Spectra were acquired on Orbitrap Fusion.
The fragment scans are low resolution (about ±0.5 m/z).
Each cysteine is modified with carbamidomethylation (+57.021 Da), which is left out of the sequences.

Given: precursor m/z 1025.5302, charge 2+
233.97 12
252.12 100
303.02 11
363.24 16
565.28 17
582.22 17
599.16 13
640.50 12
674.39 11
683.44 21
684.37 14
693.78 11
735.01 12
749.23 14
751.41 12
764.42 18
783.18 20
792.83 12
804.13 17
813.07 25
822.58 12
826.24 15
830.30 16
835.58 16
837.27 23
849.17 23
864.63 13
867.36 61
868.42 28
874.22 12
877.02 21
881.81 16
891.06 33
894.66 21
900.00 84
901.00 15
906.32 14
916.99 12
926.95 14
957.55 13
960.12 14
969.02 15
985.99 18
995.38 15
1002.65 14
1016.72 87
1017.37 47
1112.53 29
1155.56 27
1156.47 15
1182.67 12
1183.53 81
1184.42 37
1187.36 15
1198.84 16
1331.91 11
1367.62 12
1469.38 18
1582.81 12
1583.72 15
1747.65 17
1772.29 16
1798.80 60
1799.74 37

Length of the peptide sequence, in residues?
Residue count: 19.

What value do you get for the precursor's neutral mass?
Neutral mass = 2 × (m/z − 1.00728) = 2049.046 Da.

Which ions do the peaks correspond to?
252.12: y2; 582.22: y5; 867.36: y8; 1747.65: y17; 303.02: b2; 1112.53: b10; 1183.53: b11; 1367.62: b13; 735.01: b14++; 1582.81: b15; 835.58: b16++; 1798.80: b17; 900.00: b17++; 363.24: y3-H2O; 565.28: y5-NH3; 891.06: b17-H2O++; 1155.56: a11; 1016.72: p-H2O++; 1017.37: p-NH3++; 868.42: y8 isotope; 1184.42: b11 isotope; 1583.72: b15 isotope; 1799.74: b17 isotope

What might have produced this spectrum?
R(+10.01)K(+8.01)PPTANNSQAPSTNSEPK(+8.01)
Match probability: 0.99